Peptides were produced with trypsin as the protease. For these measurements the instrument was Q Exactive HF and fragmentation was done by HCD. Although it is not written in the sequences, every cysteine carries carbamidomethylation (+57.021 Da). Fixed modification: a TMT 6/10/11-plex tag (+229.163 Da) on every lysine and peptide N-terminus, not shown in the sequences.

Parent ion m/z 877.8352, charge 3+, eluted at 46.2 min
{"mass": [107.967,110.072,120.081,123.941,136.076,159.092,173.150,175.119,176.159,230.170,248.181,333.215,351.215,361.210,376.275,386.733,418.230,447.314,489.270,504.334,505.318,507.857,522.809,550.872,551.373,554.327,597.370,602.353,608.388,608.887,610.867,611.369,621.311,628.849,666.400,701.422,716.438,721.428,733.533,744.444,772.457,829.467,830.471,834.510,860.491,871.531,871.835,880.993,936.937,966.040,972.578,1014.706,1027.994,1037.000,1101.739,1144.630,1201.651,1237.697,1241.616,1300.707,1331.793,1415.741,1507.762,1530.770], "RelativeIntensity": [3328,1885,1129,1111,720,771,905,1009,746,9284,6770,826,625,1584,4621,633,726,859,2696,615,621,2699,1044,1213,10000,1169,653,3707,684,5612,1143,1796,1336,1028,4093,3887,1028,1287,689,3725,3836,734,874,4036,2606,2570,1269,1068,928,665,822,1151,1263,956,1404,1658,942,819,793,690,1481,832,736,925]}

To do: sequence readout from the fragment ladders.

With a charge of 3+, the precursor at m/z 877.8352 amounts to 2630.484 Da as a neutral molecule.

The y series goes from the C-terminus, and its starting value is water plus a proton (19.018):
y1 376.275: +357.257 = K(+229.16)
y2 733.533: +357.258 = K(+229.16)
y? 1014.706: +281.173 = a stretch of undetermined residues
y? 1101.739: +87.033 = S
y? 1331.793: +230.054 = maybe D + D
From the final y ion to the full peptide (MH+): 1299.70 = a stretch of undetermined residues

b-ion ladder, read starting at the N-terminus, from a single proton (1.007):
b1 361.210: +360.203 = M with the terminal +229.16
b2 418.230: +57.020 = G
b3 489.270: +71.040 = A
b4 602.353: +113.083 = L/I
b5 701.422: +99.069 = V
b6 772.457: +71.035 = A
b7 871.531: +99.074 = V
b8 972.578: +101.047 = T
b10 1144.630: +172.052 = a gap (could be D + G, in either order)
b11 1201.651: +57.021 = G
b12 1300.707: +99.056 = V
b13 1415.741: +115.034 = maybe D
b14 1530.770: +115.029 = D

Reading, N- to C-terminus: MGALVAVT{172.052}GV{115.034}DS{281.173}KK (unresolved stretches are given as masses). L = Leu or Ile.

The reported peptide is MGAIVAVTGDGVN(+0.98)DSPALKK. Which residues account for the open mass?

172.052: GD, 172.048 by calculation
115.034: N(+0.98), 115.027 by calculation
281.173: PAL, 281.174 by calculation
Total: 2630.492 Da calculated, 2630.484 Da from the precursor.

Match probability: 98%
Assignments: 230.17: intact tag | 333.22: a_1 | 361.21: b_1 | 376.28: y_1 | 418.23: b_2 | 489.27: b_3 | 507.86: y_5^2+ | 551.37: y_6^2+ | 602.35: b_4 | 608.89: y_7^2+ | 666.40: y_8^2+ | 701.42: b_5 | 733.53: y_2 | 744.44: y_10^2+ | 772.46: b_6 | 830.47: y_12^2+ | 871.53: b_7 | 871.84: precursor-18^3+ | 880.99: y_13^2+ | 966.04: y_15^2+ | 972.58: b_8 | 1014.71: y_5 | 1101.74: y_6 | 1144.63: b_10 | 1201.65: b_11 | 1300.71: b_12 | 1331.79: y_8 | 1415.74: b_13 | 1530.77: b_14